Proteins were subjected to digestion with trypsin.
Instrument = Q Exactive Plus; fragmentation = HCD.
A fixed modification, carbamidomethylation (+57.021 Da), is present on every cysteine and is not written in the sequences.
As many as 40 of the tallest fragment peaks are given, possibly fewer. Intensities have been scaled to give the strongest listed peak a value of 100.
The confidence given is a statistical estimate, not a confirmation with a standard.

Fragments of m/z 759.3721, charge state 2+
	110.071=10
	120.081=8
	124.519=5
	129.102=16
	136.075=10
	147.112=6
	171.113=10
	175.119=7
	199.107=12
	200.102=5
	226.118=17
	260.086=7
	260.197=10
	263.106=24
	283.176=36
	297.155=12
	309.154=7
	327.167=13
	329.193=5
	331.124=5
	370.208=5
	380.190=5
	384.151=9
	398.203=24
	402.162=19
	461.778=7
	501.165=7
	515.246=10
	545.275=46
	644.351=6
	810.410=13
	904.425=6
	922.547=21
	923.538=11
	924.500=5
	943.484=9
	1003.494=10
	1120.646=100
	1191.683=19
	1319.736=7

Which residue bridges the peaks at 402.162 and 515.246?
The gap amounts to 113.084; the matching residue is leucine or isoleucine (L/I) at residue mass 113.084.

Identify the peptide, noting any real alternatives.
SGDAAIVEMVPGKPM(ox)
Probability correct: 99%
Also possible: none in contention

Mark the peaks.
199.107,y2-CH4SO
260.086,b3
263.106,y2
283.176,int(PGK)
331.124,b4
384.151,b5-H2O
402.162,b5
515.246,b6
545.275,y5
904.425,y8
1003.494,y9